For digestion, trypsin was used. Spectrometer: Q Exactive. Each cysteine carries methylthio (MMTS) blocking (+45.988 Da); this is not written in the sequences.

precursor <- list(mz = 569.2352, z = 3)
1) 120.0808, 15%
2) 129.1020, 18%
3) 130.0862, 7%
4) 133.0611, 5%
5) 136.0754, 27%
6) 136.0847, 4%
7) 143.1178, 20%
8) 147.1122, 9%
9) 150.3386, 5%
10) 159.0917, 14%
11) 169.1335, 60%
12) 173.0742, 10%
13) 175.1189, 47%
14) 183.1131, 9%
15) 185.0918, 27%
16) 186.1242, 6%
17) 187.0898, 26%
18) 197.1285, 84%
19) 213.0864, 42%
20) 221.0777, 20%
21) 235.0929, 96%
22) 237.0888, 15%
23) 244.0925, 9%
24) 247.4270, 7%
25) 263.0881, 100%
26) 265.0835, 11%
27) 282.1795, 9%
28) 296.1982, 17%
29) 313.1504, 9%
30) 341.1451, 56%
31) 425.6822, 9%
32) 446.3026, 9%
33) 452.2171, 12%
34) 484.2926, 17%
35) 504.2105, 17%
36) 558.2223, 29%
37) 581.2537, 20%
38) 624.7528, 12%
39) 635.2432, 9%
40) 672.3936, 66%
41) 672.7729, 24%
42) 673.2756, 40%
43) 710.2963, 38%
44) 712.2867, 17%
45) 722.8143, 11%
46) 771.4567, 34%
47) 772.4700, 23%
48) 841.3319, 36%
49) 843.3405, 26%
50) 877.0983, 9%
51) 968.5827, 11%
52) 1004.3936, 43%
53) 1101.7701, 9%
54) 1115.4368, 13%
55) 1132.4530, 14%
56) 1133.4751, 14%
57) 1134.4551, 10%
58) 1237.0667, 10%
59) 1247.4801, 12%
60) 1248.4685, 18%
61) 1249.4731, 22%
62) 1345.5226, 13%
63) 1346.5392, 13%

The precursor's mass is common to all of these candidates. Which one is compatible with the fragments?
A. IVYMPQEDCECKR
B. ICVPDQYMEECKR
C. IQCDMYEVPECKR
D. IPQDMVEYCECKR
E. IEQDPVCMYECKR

Pick B, ICVPDQYMEECKR. Match counts for b and y ions: 3 for A, 10 for B, 3 for C, 3 for D and 3 for E.

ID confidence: 99%
Fragment matches:
136.0754,Y immonium
175.1189,y1
235.0929,a2
263.0881,b2
341.1451,int(PDQ)
452.2171,y3
504.2105,int(PDQY)
558.2223,y8-NH3++
581.2537,y4
672.7729,y10++
710.2963,y5
841.3319,y6
1004.3936,y7
1115.4368,y8-NH3
1132.4530,y8
1247.4801,y9